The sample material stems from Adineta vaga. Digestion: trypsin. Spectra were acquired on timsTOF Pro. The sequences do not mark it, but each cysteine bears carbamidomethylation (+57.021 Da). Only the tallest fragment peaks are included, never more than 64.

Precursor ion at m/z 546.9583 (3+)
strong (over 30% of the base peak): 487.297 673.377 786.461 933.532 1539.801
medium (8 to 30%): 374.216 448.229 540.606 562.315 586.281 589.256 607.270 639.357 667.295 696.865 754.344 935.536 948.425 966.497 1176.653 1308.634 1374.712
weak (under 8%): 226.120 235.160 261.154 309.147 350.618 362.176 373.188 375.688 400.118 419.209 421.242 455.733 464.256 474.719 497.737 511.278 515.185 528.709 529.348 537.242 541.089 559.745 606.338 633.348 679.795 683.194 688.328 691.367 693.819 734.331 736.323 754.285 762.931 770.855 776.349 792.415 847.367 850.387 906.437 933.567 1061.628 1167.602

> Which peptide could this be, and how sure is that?
VFDTDKFIWLQAR
Match confidence: 0.99

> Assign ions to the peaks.
ion	m/z
y5	673.377
y6	786.461
y12	1539.801
y7	933.532
y4	487.297
y11²⁺	696.865
b8	966.497
y3	374.216
y9	1176.653
y11-H2O	1374.712
y10²⁺	639.357
y8	1061.628
b3	362.176
b6-H2O	688.328

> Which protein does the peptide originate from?
N-acylglucosamine 2-epimerase (EDS130_LOCUS15021, A0A814H2X6, Adineta ricciae), residues 48 to 60 (not unique: other genes encoding it, 6).

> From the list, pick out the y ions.
y3, y4, y5, y6, y7, y8, y9, y10, y11 and y12.